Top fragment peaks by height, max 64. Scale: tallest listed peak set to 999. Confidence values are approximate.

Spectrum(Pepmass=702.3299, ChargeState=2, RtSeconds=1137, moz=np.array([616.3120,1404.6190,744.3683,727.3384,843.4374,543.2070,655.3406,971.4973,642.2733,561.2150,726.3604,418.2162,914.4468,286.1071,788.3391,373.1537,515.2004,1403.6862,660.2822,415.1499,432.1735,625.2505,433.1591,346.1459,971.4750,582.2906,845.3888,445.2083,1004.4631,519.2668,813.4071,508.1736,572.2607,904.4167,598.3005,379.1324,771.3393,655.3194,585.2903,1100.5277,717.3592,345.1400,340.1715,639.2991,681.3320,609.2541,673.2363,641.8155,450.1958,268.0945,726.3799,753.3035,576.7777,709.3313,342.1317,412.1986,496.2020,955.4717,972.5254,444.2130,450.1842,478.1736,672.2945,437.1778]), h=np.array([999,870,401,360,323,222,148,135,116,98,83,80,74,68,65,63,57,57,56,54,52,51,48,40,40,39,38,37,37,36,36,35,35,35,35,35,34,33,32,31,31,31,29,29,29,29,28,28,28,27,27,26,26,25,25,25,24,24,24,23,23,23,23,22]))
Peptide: ESSEQVQPTC[Propionamide]PK
How sure: 0.99
Modifications: propionamide on C10 | Monoisotopic mass: 1402.6398 Da | Error: +3.8 ppm | Matched intensity: 59% | Cleavages seen: 7 of 11 | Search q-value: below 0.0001 | Protein match: Tetraspanin-2 (TSPAN2, O60636) | Protein positions: 155-166 | Taxon: Homo sapiens | Neutral mass: 1402.645 Da | Stretches of unproven order: E1-S3, C10-K12
Peak assignments:
286.1071 → b3-H2O
345.1400 → int SEQ
373.1537 → int PTC[Propionamide]
415.1499 → b4-H2O
418.2162 → y3
432.1735 → int SSEQ
433.1591 → b4
519.2668 → y4
543.2070 → b5-H2O
561.2150 → b5
585.2903 → y10-H2O++
598.3005 → y5-H2O
616.3120 → y5
642.2733 → b6-H2O
660.2822 → b6
726.3604 → y6-H2O
727.3384 → y6-NH3
744.3683 → y6
788.3391 → b7
843.4374 → y7
971.4973 → y8
1100.5277 → y9

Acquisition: Sampled organism(s): Homo sapiens. The sample: material: cerebral cortex; clinical group: Alzheimer disease; extract: sarkosyl-insoluble fraction. Protein digestion was performed with trypsin. Measurements were performed with timsTOF Pro as the instrument.